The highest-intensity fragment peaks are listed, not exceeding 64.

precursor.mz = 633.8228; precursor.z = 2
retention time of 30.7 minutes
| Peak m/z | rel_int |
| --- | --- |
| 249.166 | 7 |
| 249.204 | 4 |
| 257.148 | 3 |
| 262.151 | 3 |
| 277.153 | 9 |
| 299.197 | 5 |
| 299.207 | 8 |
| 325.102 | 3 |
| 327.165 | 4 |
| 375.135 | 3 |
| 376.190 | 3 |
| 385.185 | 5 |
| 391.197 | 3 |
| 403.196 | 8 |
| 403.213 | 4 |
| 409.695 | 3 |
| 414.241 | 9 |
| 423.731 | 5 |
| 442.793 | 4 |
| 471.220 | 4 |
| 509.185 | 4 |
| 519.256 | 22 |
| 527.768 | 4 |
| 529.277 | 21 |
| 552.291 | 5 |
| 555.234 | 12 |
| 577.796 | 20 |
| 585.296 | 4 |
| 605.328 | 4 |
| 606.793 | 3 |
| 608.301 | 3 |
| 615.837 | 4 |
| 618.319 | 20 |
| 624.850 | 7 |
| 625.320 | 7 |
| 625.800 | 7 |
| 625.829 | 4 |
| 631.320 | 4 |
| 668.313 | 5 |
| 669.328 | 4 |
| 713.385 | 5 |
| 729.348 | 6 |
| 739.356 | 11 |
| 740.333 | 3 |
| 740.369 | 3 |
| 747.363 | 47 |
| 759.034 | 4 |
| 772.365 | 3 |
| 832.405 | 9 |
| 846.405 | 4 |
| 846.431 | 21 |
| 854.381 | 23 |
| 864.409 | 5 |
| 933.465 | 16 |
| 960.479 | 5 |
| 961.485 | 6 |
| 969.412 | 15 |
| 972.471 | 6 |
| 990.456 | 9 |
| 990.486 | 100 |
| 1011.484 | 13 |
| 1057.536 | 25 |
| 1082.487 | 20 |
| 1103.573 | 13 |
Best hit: YLGSVEVQESR [0.99]
Modified residues: none | Monoisotopic mass: 1265.6252 Da | Mass error: +4.6 ppm | Intensity explained: 45% | Backbone bonds with an ion: 9 of 10 | Neutral mass: 1265.631 Da | Residues whose order the peaks leave open: S10-R11
Labelled peaks: y(2) = 262.151, y(3) = 391.197, y(4) = 519.256, y(5) = 618.319, y(6) = 747.363, y(7) = 846.431, y(8) = 933.465, y(9) = 990.486, y(10) = 1103.573, y(10)++ = 552.291, b(2) = 277.153, y(6)-H2O = 729.348, y(9)-H2O = 972.471, b(4)-H2O = 403.196, b(6)-H2O = 631.320

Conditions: Origin (species): Adineta vaga. Recorded for this sample: material: whole animal soluble protein extract. Proteins were digested with trypsin. The measurements were made on timsTOF Pro.